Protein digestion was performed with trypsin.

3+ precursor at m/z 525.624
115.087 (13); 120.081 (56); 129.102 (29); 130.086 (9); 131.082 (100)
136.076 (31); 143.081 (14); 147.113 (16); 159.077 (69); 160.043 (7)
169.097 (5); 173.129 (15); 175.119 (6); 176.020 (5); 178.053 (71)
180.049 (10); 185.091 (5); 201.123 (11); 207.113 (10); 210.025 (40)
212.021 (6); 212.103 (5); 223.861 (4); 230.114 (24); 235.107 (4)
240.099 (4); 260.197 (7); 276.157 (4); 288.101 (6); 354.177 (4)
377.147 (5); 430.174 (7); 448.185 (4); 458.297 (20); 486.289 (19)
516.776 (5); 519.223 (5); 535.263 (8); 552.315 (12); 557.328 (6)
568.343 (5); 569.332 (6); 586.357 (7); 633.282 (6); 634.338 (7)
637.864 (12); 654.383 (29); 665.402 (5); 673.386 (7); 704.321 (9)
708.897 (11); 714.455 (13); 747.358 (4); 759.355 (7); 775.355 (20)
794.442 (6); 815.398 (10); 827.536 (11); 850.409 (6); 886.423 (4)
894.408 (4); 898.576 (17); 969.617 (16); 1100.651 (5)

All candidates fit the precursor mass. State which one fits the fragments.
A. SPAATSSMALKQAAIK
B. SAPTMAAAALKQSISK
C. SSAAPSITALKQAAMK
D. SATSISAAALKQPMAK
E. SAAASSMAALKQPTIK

E - SAAASSMAALKQPTIK.

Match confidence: confident
Fragment matches: y1-18 129.102 | y1-17 130.086 | a2 131.082 | y1 147.113 | b2 159.077 | b3-18 212.103 | b3 230.114 | y2 260.197 | int. ASSM 377.147 | y4 458.297 | y5-18 568.343 | y5-17 569.332 | y5 586.357 | y12^2+ 637.864 | y13^2+ 673.386 | y14^2+ 708.897 | y6 714.455 | y7 827.536 | y8 898.576 | y9 969.617 | y10 1100.651